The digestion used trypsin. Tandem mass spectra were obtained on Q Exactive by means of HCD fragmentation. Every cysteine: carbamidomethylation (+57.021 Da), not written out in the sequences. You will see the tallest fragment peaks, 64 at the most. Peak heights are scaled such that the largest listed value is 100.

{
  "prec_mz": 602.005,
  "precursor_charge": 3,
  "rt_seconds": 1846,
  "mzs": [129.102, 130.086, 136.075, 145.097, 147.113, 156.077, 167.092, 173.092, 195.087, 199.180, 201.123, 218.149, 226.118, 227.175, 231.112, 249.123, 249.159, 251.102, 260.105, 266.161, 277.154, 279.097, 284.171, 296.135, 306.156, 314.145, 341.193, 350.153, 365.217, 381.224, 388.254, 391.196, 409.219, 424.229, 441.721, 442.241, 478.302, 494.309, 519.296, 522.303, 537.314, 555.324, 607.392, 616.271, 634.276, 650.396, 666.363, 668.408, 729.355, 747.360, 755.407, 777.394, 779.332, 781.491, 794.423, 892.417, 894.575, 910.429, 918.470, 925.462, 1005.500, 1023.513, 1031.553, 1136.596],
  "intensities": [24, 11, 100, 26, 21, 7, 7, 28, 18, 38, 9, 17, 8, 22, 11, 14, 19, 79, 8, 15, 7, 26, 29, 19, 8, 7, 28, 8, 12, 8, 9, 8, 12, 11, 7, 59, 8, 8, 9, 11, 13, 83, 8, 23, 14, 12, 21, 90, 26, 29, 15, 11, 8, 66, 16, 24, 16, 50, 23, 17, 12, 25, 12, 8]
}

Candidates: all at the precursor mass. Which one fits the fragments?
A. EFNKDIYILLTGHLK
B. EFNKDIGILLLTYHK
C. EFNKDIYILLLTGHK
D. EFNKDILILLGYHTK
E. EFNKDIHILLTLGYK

C, sequence EFNKDIYILLLTGHK. Matching the b and y ions to the spectrum gives 10 for A, 4 for B, 13 for C, 3 for D and 3 for E.

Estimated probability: 0.99
Peak identities: 129.102 (y1-H2O); 130.086 (y1-NH3); 136.075 (Imm-Y); 147.113 (y1); 167.092 (internal-GH-CO); 195.087 (internal-GH); 199.180 (internal-IL-CO); 227.175 (internal-IL); 249.123 (a2); 249.159 (internal-IY-CO); 266.161 (y2-H2O); 277.154 (internal-IY); 284.171 (y2); 296.135 (internal-TGH); 341.193 (y3); 409.219 (internal-LTGH); 424.229 (y4-H2O); 442.241 (y4); 537.314 (y5-H2O); 555.324 (y5); 616.271 (b5-H2O); 634.276 (b5); 650.396 (y6-H2O); 668.408 (y6); 729.355 (b6-H2O); 747.360 (b6); 781.491 (y7); 892.417 (b7-H2O); 894.575 (y8); 910.429 (b7); 1005.500 (b8-H2O); 1023.513 (b8); 1136.596 (b9)